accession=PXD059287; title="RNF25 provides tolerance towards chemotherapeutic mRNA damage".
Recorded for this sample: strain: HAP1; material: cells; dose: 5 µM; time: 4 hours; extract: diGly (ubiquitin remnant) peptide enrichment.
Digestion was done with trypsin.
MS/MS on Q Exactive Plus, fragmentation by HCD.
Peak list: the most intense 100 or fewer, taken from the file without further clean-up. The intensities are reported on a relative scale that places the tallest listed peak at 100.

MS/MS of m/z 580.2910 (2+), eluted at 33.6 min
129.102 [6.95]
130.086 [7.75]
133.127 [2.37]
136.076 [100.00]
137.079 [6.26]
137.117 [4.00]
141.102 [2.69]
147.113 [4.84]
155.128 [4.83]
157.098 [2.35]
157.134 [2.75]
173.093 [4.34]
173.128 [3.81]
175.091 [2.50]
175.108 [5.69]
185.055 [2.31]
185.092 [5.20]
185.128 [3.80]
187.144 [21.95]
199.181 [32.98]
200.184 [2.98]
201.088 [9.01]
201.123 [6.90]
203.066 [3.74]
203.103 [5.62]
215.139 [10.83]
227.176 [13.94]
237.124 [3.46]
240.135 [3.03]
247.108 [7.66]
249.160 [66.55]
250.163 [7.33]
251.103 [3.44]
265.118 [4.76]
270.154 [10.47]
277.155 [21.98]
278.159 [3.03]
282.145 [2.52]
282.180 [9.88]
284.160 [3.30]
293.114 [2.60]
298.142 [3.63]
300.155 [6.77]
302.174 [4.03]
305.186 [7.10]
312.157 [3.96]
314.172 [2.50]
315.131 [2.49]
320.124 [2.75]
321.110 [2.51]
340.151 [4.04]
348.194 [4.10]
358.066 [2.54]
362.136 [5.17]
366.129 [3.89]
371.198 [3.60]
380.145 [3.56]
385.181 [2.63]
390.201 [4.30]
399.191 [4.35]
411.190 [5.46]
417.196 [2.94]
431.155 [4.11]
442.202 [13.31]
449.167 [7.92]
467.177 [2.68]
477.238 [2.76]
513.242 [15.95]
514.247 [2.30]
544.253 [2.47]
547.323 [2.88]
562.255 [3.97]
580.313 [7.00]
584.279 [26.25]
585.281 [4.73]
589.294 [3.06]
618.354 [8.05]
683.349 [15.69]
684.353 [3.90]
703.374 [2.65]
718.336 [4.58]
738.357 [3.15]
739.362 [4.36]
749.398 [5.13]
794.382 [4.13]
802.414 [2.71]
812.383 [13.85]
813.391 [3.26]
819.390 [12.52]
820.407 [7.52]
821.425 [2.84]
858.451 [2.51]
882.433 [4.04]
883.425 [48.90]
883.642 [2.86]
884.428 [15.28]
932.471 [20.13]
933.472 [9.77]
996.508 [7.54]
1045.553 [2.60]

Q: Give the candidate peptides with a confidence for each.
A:
1. YLAEVAAGDDK[Label:13C(6)15N(2)] (very strong, 99%)

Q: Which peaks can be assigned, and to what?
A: y1 +K[Label:13C(6)15N(2)] 155.13 | y2 +D 270.15 | y3 +D 385.18 | y4 +G 442.20 | y5 +A 513.24 | y6 +A 584.28 | y7 +V 683.35 | y8 +E 812.38 | y9 +A 883.43 | y10 +L 996.51 | b2 +YL 277.16 | b3 +A 348.19 | b4 +E 477.24 | y1-H2O 137.12 | y8-H2O 794.38 | a2 249.16 | int LA-CO 157.13 | int AE-CO 173.09 | int LA 185.13 | int AE 201.09 | int AEV-H2O 282.15 | int AEV 300.16 | int LAE 314.17 | int AAGD 315.13 | Imm-Y 136.08 | Imm-Y isotope 137.08 | a2 isotope 250.16 | b2 isotope 278.16 | y5 isotope 514.25 | y6 isotope 585.28 | y7 isotope 684.35 | y8 isotope 813.39 | y9 isotope 884.43

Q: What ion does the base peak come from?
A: The peak at m/z 136.076 belongs to Imm-Y, i.e. the immonium ion of tyrosine.

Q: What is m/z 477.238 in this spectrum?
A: m/z 477.238 = b4; the first 4 residues (YLAE), charge 1+.

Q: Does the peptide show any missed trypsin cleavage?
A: None.